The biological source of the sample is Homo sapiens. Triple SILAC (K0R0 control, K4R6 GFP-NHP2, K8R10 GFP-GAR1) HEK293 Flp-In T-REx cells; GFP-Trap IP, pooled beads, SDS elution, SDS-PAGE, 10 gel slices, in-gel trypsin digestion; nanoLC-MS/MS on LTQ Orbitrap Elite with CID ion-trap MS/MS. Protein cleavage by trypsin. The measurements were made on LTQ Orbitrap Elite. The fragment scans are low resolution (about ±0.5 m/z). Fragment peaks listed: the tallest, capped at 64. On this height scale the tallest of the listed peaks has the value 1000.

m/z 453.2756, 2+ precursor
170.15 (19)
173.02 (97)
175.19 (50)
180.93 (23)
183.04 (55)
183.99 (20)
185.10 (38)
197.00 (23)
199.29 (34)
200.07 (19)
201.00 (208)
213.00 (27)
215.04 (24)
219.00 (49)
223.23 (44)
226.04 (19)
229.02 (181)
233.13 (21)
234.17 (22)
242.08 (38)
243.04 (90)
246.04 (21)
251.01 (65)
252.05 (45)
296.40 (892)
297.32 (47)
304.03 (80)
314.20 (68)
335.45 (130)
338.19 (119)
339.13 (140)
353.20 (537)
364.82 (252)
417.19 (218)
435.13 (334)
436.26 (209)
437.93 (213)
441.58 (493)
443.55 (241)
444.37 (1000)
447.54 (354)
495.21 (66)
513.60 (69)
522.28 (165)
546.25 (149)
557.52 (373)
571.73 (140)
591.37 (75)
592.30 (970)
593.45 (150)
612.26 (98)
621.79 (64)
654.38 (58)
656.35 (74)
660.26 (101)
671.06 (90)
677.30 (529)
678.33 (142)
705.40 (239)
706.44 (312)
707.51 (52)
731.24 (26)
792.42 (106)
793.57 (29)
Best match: LSLPPNVR(+10.01)
Assignment confidence: confident, 98%
Formula: C34[13C]6H70N8[15N]4O11; Bond coverage: 5 of 7; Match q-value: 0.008; From protein: Cytoplasmic dynein 1 heavy chain 1 (DYNC1H1, Q14204); Residues: 2333-2340
What each peak is:
173.02 a2
183.04 b2-H2O
185.10 y1
201.00 b2
314.20 b3
353.20 y6(2+)
444.37 precursor-H2O(2+)
495.21 y4
592.30 y5
593.45 y5 iso1
705.40 y6
792.42 y7
793.57 y7 iso1